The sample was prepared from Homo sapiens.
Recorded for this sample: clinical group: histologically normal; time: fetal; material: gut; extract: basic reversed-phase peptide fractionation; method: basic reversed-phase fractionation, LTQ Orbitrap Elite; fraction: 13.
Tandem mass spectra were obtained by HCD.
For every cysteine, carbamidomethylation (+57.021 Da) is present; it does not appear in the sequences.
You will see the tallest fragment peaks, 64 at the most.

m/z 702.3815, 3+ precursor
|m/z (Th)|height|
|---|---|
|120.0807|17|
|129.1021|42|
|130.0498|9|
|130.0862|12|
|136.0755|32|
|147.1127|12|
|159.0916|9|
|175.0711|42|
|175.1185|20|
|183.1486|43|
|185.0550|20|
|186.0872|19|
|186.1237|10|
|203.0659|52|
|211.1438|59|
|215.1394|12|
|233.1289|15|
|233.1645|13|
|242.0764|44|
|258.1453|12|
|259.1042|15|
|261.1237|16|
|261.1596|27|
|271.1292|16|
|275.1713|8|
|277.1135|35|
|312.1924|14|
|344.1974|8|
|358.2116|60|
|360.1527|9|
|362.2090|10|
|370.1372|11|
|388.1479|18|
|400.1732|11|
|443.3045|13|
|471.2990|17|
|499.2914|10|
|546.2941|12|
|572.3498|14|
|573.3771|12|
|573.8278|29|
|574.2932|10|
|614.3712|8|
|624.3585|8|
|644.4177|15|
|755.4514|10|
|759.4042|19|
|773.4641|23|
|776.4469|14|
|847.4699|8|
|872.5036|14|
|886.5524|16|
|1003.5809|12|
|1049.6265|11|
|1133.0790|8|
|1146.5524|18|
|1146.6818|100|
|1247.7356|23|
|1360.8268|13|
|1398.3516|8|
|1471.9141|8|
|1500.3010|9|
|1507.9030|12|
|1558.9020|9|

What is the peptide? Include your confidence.
DSGQPLFLTPYIEAGKIQK, probability 99%

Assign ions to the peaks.
147.1127: y1, 275.1713: y2, 573.3771: y5, 644.4177: y6, 773.4641: y7, 886.5524: y8, 1049.6265: y9, 1146.6818: y10, 573.8278: y10++, 624.3585: y11++, 203.0659: b2, 388.1479: b4, 129.1021: y1-H2O, 130.0862: y1-NH3, 258.1453: y2-NH3, 755.4514: y7-H2O, 185.0550: b2-H2O, 242.0764: b3-H2O, 370.1372: b4-H2O, 175.0711: a2, 360.1527: a4, 312.1924: internal LTP, 344.1974: internal FLT-H2O, 362.2090: internal FLT, 471.2990: internal PLFL, 572.3498: internal PLFLT, 574.2932: internal PYIEA, 120.0807: imm F, 136.0755: imm Y

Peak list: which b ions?
b2 and b4.

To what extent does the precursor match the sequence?
Expected m/z 702.3808; deviation +1.1 ppm.

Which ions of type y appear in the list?
y1, y2, y5, y6, y7, y8, y9, y10 and y11.